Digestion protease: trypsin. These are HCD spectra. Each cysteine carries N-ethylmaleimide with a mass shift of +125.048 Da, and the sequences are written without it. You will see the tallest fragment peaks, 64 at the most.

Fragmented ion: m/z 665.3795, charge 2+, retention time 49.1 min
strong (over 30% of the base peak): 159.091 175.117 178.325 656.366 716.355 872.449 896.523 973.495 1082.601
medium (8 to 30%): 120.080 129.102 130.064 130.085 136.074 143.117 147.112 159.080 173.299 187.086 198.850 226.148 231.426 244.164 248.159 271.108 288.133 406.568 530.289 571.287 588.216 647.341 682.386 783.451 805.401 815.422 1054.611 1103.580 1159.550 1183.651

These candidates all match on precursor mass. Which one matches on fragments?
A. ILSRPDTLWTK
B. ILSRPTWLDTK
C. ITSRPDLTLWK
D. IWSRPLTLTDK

Choice A (ILSRPDTLWTK). Matched b and y fragment ions: 8 for A, 5 for B, 3 for C and 2 for D.

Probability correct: 0.99
Labelled peaks: imm(W) 159.091 | precursor-18^2 656.366 | b9 1082.601 | b8 896.523 | y2 248.159 | y1 147.112 | b10 1183.651 | b7 783.451 | y1-18 129.102 | b6 682.386 | y4-17 530.289 | y1-17 130.085 | y9 1103.580
Probable co-eluting peptide: GIWTGVDAAQSPK, charge 2, m/z 665.34; its peaks: y2 244.164 | y7 716.355 | y8 815.422 | y9 872.449 | y10 973.495